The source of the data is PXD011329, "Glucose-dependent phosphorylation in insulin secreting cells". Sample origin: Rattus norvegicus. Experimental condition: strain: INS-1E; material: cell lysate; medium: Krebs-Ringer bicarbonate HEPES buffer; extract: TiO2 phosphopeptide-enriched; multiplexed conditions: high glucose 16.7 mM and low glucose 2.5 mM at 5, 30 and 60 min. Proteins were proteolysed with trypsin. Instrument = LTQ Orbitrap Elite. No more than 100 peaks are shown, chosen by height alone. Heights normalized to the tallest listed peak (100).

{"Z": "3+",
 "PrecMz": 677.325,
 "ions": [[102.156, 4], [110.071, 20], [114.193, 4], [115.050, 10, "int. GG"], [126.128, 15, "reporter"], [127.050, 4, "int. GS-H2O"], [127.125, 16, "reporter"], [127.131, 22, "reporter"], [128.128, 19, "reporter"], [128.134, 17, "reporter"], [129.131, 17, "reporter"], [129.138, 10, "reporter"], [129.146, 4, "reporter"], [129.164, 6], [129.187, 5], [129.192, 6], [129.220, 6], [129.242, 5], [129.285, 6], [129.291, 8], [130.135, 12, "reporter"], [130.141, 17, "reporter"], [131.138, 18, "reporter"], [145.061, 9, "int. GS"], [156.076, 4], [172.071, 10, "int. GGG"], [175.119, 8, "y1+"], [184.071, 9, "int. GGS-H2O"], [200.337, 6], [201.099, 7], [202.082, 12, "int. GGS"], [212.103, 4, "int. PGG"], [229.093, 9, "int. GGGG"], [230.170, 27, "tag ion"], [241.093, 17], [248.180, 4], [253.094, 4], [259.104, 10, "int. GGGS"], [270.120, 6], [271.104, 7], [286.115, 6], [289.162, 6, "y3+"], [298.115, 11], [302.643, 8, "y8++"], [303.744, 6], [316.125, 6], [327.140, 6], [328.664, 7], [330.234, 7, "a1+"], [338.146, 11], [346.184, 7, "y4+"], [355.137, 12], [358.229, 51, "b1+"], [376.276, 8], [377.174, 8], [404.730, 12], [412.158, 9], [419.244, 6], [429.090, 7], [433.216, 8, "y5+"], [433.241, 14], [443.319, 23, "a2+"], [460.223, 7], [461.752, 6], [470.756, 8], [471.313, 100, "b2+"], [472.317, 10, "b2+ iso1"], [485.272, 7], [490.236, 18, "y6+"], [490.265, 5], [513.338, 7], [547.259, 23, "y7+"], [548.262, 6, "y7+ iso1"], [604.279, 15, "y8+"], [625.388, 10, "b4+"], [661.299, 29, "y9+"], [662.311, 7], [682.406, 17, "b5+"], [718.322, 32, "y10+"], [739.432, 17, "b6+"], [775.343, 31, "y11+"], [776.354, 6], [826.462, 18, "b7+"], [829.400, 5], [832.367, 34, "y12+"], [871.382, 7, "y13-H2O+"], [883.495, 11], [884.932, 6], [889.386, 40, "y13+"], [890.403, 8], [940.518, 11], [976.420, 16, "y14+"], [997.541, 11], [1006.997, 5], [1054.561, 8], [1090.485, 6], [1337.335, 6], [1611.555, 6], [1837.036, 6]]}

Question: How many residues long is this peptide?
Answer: 25 residues in total.

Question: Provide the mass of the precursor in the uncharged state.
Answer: Computed: 2028.953 Da. Method: (m/z − 1.00728) × 3.

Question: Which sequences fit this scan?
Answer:
#1 [TMT6plex]-QIPGGGSGGGGSGGGGGGGGSGGGR, 99%

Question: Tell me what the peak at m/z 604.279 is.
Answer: m/z 604.279 is assigned as y8+, that is, the last 8 residues (GGGSGGGR), charge 1+.

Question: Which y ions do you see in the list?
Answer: y1, y3, y4, y5, y6, y7, y8, y9, y10, y11, y12, y13 and y14.

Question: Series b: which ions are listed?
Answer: b1, b2, b4, b5, b6 and b7.